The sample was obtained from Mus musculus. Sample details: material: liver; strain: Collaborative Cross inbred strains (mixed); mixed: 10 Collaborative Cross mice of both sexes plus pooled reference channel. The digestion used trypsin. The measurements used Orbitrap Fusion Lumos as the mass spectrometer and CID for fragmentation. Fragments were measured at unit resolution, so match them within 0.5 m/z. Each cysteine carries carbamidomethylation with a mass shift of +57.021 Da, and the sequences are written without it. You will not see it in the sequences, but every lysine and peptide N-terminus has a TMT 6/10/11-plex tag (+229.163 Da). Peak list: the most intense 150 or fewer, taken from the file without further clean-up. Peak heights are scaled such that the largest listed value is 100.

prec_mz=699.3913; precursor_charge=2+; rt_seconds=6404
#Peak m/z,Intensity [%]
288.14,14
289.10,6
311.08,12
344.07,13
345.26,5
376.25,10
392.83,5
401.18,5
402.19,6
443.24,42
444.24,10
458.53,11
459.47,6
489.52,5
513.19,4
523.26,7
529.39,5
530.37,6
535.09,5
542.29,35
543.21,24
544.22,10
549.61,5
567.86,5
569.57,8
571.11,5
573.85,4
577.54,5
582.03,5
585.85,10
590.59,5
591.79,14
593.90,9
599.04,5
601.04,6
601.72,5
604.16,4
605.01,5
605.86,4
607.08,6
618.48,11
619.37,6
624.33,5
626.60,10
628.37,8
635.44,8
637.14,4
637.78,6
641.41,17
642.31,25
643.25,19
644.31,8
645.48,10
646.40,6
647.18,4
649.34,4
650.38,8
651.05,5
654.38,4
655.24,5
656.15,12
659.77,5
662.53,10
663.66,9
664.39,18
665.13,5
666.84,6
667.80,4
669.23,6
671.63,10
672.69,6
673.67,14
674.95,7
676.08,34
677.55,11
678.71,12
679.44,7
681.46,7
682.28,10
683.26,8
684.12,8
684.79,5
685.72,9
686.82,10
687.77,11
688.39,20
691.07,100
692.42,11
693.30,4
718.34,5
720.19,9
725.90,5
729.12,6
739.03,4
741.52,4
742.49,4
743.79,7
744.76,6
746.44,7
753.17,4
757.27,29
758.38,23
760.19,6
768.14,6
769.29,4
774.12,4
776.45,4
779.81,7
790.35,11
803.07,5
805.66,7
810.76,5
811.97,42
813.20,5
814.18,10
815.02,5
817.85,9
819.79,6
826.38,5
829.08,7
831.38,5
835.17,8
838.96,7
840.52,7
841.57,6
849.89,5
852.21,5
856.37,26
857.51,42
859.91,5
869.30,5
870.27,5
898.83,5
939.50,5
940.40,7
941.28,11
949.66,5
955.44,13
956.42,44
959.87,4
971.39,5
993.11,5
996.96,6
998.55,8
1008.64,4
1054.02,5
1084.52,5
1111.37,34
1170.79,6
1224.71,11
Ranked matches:
#1 LTFSNFGNLR: 0.90
Chemical formula: C61[13C]4H101N16[15N]O17 | Calculated monoisotopic mass: 1396.7666 Da | Taxon: Mus musculus | Neutral mass: 1396.768 Da
Annotation: [(591.79, "b3"), (678.71, "b4")]